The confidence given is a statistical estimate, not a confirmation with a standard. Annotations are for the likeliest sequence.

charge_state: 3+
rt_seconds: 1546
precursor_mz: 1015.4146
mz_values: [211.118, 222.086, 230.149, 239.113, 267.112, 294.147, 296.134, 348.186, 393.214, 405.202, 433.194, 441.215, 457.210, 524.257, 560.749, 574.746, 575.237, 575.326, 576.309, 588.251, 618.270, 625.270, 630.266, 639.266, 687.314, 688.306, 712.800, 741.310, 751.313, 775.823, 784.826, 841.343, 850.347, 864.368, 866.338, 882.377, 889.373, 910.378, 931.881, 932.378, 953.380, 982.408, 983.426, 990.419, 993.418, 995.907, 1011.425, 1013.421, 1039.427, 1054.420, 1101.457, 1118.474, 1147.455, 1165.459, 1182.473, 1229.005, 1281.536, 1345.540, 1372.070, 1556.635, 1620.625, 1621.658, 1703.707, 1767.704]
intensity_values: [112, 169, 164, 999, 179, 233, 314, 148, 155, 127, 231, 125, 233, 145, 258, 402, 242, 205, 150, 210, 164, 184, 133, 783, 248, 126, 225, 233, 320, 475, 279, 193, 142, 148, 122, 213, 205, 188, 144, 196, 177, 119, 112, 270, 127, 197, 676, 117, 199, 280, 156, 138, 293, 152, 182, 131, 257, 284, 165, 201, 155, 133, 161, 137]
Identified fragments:
239.113  b2
639.266  b11²⁺
1011.425  b9
775.823  b14-H2O²⁺
574.746  b10²⁺
751.313  y5
296.134  b3
1147.455  b20²⁺
1345.540  y10
1054.420  y8
784.826  b14²⁺
990.419  y8-CH4SO
1281.536  y10-CH4SO
687.314  y5-CH4SO
294.147  y2
741.310  b13²⁺
457.210  y3
433.194  b4
712.800  b12²⁺
882.377  b8
588.251  y4
889.373  y7-CH4SO
1556.635  y13-CH4SO
995.907  b17²⁺
932.378  b16²⁺+i
841.343  b15-H2O²⁺
1182.473  y9
953.380  y7
230.149  y2-CH4SO
618.270  b6
1703.707  y14-CH4SO
393.214  y3-CH4SO
1620.625  y13
1165.459  y9-NH3
864.368  b8-H2O
931.881  b16²⁺
850.347  b15²⁺
1118.474  y9-CH4SO
1767.704  y14
630.266  b11-H2O²⁺
1229.005  b21²⁺
993.418  b9-H2O
866.338  y6
211.118  a2
983.426  a9
Proposed peptide: THGHGQTYEHEFGSMYQTSDYMYM[Oxidation]K
P(correct): 95%
Elemental formula: C132H182N34O44S3
Theoretical neutral mass: 3043.2211 Da
Backbone bonds with an ion: 20 of 24
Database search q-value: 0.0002
Protein: Larval serum protein 1 alpha chain (Lsp1alpha, P11995)
Organism: Drosophila melanogaster
Precursor neutral mass: 3043.222 Da

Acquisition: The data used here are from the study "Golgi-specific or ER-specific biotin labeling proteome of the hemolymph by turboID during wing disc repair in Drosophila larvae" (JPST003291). Derived from Drosophila melanogaster. The study asks which fat body-derived humoral proteins, secreted through the Golgi, support wing imaginal disc repair in Drosophila larvae. Golgi-targeted (Mgat2-V5-TurboID), ER-targeted (BirA*G3-ER) or cytosolic (V5-TurboID) biotin ligases were expressed in the fat body. Biotinylated hemolymph proteins were profiled at 0 h and 6 h after genetic wing disc ablation, or without ablation, in three biological replicates. Conditions of this sample: material: larval hemolymph; genotype: fat body Mgat2-V5-TurboID (Golgi-targeted); treatment: wing disc ablation. Proteins were digested with trypsin. The mass spectrometer used was Q Exactive, with HCD as the fragmentation method.